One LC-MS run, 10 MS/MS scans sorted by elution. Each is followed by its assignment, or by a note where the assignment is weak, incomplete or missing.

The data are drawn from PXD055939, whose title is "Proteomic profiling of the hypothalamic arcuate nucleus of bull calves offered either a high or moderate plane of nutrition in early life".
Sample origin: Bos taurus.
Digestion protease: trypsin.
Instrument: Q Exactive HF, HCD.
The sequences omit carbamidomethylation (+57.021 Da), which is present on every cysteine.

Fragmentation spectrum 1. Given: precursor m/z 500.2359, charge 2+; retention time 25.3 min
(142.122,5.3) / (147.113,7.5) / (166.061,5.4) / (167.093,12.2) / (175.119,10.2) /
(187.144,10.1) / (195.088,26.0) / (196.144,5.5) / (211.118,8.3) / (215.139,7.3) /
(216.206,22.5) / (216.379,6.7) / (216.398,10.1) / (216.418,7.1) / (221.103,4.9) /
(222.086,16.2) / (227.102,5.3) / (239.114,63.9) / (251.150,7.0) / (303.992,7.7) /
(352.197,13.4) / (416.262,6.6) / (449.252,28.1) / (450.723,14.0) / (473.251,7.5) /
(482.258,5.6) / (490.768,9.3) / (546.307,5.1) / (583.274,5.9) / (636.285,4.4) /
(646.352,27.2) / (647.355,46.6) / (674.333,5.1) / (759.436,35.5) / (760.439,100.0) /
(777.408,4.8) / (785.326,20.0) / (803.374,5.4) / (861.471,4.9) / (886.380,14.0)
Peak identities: 147.113 -> y1, 583.274 -> y5, 785.326 -> y7, 886.380 -> y8, 215.139 -> b2, 187.144 -> a2
Ranking:
#1 ITSDFSSDK 90%
Molecular formula: C42H66N10O18
Calculated mass: 998.4557 Da
Share of listed intensity explained: 11%
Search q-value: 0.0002
Organism: Bos taurus
Precursor neutral mass: 998.457 Da
Residues the ladder does not order: S3-D4, F5-D8
Likely interfering peptide: THLTELQR, charge 2, m/z 499.28; its peaks: 175.119 -> y1, 239.114 -> b2, 352.197 -> b3, 416.262 -> y3, 646.352 -> y5, 759.436 -> y6

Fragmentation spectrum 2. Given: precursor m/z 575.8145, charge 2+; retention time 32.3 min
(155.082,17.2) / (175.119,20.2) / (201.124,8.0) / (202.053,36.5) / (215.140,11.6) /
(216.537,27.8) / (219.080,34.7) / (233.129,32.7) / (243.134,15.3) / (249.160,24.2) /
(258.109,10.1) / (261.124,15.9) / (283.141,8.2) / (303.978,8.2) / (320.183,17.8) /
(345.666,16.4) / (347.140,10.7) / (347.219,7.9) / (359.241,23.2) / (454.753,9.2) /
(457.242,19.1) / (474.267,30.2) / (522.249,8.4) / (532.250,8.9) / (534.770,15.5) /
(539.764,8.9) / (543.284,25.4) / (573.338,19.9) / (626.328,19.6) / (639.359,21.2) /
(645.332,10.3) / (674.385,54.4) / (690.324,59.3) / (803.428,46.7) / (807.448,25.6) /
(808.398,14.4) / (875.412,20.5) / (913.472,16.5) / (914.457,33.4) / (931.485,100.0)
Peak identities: 175.119 -> y1, 639.359 -> y6, 320.183 -> y6^2, 807.448 -> y8, 454.753 -> y9^2, 243.134 -> b2, 215.140 -> a2
Ranking:
#1 LETPAPQAPAR 90%
Molecular formula: C50H83N15O16
Calculated mass: 1149.6142 Da
Share of listed intensity explained: 13%
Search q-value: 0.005
Organism: Bos taurus
Precursor neutral mass: 1149.614 Da
Residues the ladder does not order: L1-E2, P4-A5, P6-A10
Likely interfering peptide: AM[Oxidation]QETVDALR, charge 2, m/z 575.28; its peaks: 219.080 -> b2, 347.140 -> b3, 359.241 -> y3, 474.267 -> y4, 573.338 -> y5, 674.385 -> y6, 803.428 -> y7, 931.485 -> y8

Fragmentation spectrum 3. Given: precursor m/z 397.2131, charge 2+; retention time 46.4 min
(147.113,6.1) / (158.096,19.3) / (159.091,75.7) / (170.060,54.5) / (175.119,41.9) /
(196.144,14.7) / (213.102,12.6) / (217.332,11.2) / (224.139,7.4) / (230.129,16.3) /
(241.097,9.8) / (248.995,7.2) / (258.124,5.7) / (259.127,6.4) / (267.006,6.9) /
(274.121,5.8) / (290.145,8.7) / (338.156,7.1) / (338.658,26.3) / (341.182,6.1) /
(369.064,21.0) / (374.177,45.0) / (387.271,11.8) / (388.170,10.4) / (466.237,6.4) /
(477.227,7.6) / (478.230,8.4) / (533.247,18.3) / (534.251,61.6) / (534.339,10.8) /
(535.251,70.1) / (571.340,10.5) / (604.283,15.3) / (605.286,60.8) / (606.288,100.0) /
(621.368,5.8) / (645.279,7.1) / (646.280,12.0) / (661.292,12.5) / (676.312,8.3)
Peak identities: 175.119 -> y1, 387.271 -> y3, 534.339 -> y4, 621.368 -> y5
Ranking:
#1 DGSFLVR 45%
#2 DGSFIVR 45%
These differ only by I and L, which have the same mass.
Precursor neutral mass: 792.412 Da

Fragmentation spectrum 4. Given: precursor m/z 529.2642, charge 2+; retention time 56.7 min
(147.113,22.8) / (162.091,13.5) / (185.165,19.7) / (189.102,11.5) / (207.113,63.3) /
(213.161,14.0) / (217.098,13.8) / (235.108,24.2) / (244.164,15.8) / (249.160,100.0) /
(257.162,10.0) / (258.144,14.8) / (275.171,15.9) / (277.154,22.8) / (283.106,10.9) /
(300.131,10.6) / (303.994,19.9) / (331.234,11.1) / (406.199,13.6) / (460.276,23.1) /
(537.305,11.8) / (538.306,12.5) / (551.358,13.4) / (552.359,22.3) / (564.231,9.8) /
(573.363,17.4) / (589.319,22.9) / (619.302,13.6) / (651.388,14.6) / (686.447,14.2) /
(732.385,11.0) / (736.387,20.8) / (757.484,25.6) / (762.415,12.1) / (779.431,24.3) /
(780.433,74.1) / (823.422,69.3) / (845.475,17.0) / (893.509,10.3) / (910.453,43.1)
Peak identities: 147.113 -> y1, 331.234 -> y3, 460.276 -> y4, 589.319 -> y5, 736.387 -> y6, 823.422 -> y7, 910.453 -> y8, 235.108 -> b2, 217.098 -> b2-H2O, 207.113 -> a2
Ranking:
#1 FSSFEEAIK 99%
Molecular formula: C49H72N10O16
Calculated mass: 1056.5128 Da
Share of listed intensity explained: 34%
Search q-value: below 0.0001
Organism: Bos taurus
Precursor neutral mass: 1056.514 Da
Residues the ladder does not order: A7-I8
Likely interfering peptide: NGQALLALEK, charge 2, m/z 528.81; its peaks: 300.131 -> b3, 573.363 -> y5, 686.447 -> y6, 757.484 -> y7

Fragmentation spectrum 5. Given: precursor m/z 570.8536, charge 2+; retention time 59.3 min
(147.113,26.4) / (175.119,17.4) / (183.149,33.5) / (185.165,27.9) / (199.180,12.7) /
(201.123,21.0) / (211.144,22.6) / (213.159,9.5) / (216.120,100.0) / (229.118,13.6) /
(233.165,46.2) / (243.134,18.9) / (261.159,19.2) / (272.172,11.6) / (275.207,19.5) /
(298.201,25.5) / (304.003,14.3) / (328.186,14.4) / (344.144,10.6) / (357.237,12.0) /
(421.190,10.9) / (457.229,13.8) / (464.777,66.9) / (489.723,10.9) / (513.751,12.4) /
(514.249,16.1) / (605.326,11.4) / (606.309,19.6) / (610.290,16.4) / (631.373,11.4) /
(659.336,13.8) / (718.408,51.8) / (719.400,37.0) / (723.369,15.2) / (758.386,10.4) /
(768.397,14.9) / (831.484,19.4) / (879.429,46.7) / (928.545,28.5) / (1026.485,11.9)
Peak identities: 147.113 -> y1, 631.373 -> y6, 718.408 -> y7, 831.484 -> y8, 928.545 -> y9, 464.777 -> y9^2, 213.159 -> b2, 185.165 -> a2
Ranking:
#1 LVPLSGSQIVK 99%
Molecular formula: C52H93N13O15
Calculated mass: 1139.6914 Da
Share of listed intensity explained: 26%
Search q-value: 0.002
Organism: Bos taurus
Precursor neutral mass: 1139.693 Da
Residues the ladder does not order: L1-V2, G6-V10

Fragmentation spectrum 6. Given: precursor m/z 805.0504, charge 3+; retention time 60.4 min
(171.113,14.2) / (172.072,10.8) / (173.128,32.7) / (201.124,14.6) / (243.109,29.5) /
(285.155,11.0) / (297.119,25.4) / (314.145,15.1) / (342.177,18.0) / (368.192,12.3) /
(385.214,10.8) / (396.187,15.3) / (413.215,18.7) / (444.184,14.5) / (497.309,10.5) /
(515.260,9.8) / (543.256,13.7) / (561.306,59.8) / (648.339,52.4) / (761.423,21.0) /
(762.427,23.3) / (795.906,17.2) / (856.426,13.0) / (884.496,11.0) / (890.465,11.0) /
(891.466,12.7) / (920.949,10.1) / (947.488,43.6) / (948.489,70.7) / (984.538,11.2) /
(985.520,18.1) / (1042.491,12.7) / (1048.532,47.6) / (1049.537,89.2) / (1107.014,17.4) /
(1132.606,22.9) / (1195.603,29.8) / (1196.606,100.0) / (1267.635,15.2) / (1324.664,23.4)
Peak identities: 856.426 -> y14^2, 920.949 -> y15^2, 1042.491 -> y17^2, 1107.014 -> y18^2, 201.124 -> b2, 173.128 -> a2
Ranking:
#1 SLEDQEAMRPLEEENQEPLR 60%
Precursor neutral mass: 2412.129 Da
Likely interfering peptide: VANGAFTGEISPGM[Oxidation]IK, charge 2, m/z 804.41; its peaks: 171.113 -> b2, 285.155 -> b3, 342.177 -> b4, 413.215 -> b5, 561.306 -> y5, 648.339 -> y6, 761.423 -> y7, 890.465 -> y8, 947.488 -> y9, 1048.532 -> y10, 1195.603 -> y11

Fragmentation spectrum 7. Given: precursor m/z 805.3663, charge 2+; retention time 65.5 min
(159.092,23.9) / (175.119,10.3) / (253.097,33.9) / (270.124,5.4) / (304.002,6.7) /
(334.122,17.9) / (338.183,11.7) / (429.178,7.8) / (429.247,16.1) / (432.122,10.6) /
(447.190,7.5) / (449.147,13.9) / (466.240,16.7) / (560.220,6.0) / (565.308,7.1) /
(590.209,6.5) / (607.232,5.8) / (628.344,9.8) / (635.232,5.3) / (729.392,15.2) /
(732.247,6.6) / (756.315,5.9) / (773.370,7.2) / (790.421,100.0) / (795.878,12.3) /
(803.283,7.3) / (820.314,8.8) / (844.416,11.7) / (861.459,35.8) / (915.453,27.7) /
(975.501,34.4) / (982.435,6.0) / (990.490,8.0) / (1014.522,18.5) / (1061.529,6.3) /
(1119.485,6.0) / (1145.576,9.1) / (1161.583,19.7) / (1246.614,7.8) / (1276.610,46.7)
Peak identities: 175.119 -> y1, 338.183 -> y2, 466.240 -> y3, 565.308 -> y4, 790.421 -> y6, 861.459 -> y7, 975.501 -> y8, 1161.583 -> y9, 1276.610 -> y10, 334.122 -> b2, 449.147 -> b3, 635.232 -> b4, 820.314 -> b6, 270.124 -> b2-CH4SO, 732.247 -> b5-NH3, 756.315 -> b6-CH4SO, 803.283 -> b6-NH3, 607.232 -> a4, 773.370 -> precursor-CH4SO^2, 159.092 -> immonium W
Ranking:
#1 WM[Oxidation]DWNAPQVQYR 99%
Molecular formula: C73H100N20O20S
Calculated mass: 1608.7143 Da
Share of listed intensity explained: 63%
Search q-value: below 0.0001
Organism: Bos taurus
Precursor neutral mass: 1608.718 Da
Residues the ladder does not order: W1-M2, P7-Q8
Likely interfering peptide: QSFTMVADTPENLR, charge 2, m/z 804.89; its peaks: 628.344 -> y5, 729.392 -> y6, 844.416 -> y7, 915.453 -> y8, 1014.522 -> y9, 1246.614 -> y11

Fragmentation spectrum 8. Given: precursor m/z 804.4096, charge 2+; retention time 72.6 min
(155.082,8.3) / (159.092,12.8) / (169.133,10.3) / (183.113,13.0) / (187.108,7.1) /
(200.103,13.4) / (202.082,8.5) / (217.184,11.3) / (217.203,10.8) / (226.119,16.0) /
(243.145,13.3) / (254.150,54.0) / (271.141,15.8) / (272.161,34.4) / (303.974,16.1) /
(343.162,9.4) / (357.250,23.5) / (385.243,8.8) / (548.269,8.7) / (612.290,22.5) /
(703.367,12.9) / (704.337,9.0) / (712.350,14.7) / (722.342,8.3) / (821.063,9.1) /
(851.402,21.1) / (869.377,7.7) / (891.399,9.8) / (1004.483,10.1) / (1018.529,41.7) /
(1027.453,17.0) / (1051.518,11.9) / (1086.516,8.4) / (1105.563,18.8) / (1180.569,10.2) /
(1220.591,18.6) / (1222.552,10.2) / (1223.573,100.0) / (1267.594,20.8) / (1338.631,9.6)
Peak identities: 869.377 -> y7, 1027.453 -> y9, 1223.573 -> y11, 612.290 -> y11^2, 272.161 -> b3, 385.243 -> b4, 183.113 -> b2-H2O, 254.150 -> b3-H2O, 357.250 -> a4
Ranking:
#1 LSAIPVSAFCNAETK 90%
Molecular formula: C70H114N18O23S
Calculated mass: 1606.8025 Da
Share of listed intensity explained: 41%
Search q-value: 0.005
Precursor neutral mass: 1606.805 Da
Residues the ladder does not order: L1-A3, P5-V6, S7-A8, F9-K15
Likely interfering peptide: AGAAASESLFISNHAY, charge 2, m/z 804.89; its peaks: 200.103 -> b3, 271.141 -> b4, 704.337 -> y6, 851.402 -> y7, 1051.518 -> y9, 1180.569 -> y10, 1267.594 -> y11, 1338.631 -> y12

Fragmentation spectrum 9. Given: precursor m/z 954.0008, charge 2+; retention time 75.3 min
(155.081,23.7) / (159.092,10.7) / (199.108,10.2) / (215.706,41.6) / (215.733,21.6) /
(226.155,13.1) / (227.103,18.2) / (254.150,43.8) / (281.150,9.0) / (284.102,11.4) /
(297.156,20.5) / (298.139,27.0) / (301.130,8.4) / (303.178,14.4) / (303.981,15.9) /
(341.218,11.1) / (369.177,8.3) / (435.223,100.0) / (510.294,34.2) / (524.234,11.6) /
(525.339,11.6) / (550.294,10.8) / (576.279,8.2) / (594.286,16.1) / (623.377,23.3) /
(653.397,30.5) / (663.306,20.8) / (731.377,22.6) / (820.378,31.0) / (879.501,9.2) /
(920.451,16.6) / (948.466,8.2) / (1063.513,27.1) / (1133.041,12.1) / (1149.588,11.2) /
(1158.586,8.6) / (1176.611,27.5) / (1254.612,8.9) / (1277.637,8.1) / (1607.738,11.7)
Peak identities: 281.150 -> y2, 435.223 -> y4, 731.377 -> y7, 341.218 -> b3, 525.339 -> b5, 653.397 -> b7, 879.501 -> b9, 254.150 -> int(PGV), 297.156 -> int(PAQ), 298.139 -> int(APE), 369.177 -> int(AEPA), 524.234 -> int(PEPAE), 550.294 -> int(PAQPGV), 594.286 -> int(PAEPAQ)
Ranking:
#1 LVQLAGAPEPAEPAQPGVY 90%
Molecular formula: C87H135N21O27
Calculated mass: 1905.9836 Da
Share of listed intensity explained: 43%
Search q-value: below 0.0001
Organism: Bos taurus
Precursor neutral mass: 1905.987 Da
Residues the ladder does not order: L1-Q3, L4-A5, G6-A7, P8-E9, P10-E12, P13-Q15, P16-G17, V18-Y19

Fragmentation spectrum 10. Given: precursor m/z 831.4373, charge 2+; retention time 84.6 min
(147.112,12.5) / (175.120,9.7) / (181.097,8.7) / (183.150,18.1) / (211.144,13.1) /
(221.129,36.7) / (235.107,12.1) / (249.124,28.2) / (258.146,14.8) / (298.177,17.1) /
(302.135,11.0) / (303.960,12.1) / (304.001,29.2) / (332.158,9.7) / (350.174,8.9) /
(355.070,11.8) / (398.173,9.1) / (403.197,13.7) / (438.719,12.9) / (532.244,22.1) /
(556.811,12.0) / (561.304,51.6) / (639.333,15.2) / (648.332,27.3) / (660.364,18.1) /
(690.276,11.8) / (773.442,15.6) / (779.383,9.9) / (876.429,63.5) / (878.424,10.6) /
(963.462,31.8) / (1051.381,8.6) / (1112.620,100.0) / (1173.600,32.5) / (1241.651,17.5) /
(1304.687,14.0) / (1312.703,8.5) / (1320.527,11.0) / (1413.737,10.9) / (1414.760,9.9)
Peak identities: 147.112 -> y1, 660.364 -> y6, 773.442 -> y7, 1112.620 -> y10, 556.811 -> y10^2, 1241.651 -> y11, 1312.703 -> y12, 1413.737 -> y13, 249.124 -> b2, 350.174 -> b3, 258.146 -> y2-H2O, 648.332 -> y12-NH3^2, 332.158 -> b3-H2O, 403.197 -> b4-H2O, 532.244 -> b5-H2O, 221.129 -> a2, 183.150 -> int(PL-CO), 211.144 -> int(PL), 302.135 -> int(TAE), 639.333 -> int(PLEIGE)
Ranking:
#1 TFTAEPLEIGEVVEK 99%
Molecular formula: C75H120N16O26
Calculated mass: 1660.8560 Da
Share of listed intensity explained: 52%
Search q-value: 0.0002
Organism: Bos taurus
Precursor neutral mass: 1660.860 Da
Residues the ladder does not order: T1-F2, P6-E8, G10-E14